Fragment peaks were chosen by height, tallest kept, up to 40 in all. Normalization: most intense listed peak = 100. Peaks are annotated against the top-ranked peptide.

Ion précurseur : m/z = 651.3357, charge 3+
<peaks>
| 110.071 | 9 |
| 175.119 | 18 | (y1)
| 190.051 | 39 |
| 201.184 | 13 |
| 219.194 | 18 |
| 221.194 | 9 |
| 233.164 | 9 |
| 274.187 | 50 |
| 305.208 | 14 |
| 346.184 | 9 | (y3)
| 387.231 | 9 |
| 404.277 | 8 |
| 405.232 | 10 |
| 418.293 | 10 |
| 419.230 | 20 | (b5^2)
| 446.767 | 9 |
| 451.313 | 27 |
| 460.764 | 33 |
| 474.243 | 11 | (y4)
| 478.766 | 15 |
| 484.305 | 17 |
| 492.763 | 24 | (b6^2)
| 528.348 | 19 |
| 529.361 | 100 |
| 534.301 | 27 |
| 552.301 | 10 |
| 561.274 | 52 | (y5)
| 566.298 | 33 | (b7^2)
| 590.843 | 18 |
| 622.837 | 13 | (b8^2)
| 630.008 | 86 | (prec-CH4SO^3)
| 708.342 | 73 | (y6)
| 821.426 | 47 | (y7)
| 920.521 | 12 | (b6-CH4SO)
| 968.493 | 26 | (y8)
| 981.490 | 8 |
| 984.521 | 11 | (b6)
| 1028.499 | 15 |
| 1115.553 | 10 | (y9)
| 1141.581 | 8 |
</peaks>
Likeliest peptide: [iTRAQ8plex]-RAM[Oxidation]SAFFLFSQGNR
How sure: highly likely
PTMs: an iTRAQ 8-plex tag on the N-terminus and oxidation on M3
Explained intensity: 47%
Bond coverage: 8 of 13
Source protein: HMG box domain-containing protein (PTTT1_LOCUS4181, A0A8J9X166)
Taxon: Phaeodactylum tricornutum
Observed mass: 1950.985 Da
Order not shown by the fragments: R1-A5, G12-N13

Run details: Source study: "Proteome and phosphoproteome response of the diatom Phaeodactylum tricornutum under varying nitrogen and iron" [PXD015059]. The sample material stems from Phaeodactylum tricornutum. Proteolysis was carried out with trypsin. Mass spectrometer: LTQ Orbitrap Velos.